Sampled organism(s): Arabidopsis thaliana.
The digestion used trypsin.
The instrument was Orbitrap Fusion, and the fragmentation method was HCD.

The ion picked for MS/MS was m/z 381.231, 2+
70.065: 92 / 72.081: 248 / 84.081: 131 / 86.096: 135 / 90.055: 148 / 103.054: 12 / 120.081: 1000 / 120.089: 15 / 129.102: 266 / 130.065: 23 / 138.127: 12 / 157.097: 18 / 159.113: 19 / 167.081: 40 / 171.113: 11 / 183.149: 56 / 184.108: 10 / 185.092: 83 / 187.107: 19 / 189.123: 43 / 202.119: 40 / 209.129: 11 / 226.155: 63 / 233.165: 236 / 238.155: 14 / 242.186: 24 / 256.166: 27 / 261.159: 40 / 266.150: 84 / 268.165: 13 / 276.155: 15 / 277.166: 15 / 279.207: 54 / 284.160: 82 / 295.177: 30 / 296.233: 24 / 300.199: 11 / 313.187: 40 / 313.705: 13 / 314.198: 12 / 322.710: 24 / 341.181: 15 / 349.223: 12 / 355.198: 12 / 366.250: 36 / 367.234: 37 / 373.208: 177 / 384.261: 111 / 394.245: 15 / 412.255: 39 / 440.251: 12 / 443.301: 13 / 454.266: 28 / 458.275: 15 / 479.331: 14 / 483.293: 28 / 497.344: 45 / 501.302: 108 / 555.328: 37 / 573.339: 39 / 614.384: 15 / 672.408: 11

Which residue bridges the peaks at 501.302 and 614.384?
The separation is 113.082, consistent with leucine or isoleucine (L/I) at residue mass 113.084.

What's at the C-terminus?
Alanine, i.e. A.

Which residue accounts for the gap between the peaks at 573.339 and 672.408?
Taking the difference yields 99.069, in agreement with valine (V), residue mass 99.068.

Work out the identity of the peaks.
- 90.055: y(1) +A
- 189.123: y(2) +V
- 276.155: y(3) +S
- 373.208: y(4) +P
- 501.302: y(5) +K
- 614.384: y(6) +L
- 261.159: b(2) +FL
- 573.339: b(5) +KPS
- 672.408: b(6) +V
- 171.113: y(2)-H2O
- 355.198: y(4)-H2O
- 483.293: y(5)-H2O
- 555.328: b(5)-H2O
- 233.165: a(2)
- 157.097: int(PS-CO)
- 159.113: int(SV-CO)
- 167.081: int(PS-H2O)
- 185.092: int(PS)
- 187.107: int(SV)
- 226.155: int(KP)
- 242.186: int(LK)
- 266.150: int(PSV-H2O)
- 284.160: int(PSV)
- 295.177: int(KPS-H2O)
- 313.187: int(KPS)
- 412.255: int(KPSV)
- 70.065: immonium P
- 72.081: immonium V
- 84.081: immonium K-NH3
- 86.096: immonium L/I
- 120.081: immonium F

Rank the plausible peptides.
FLKPSVA (prob. 0.99)

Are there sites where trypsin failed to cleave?
Missed cleavages: none.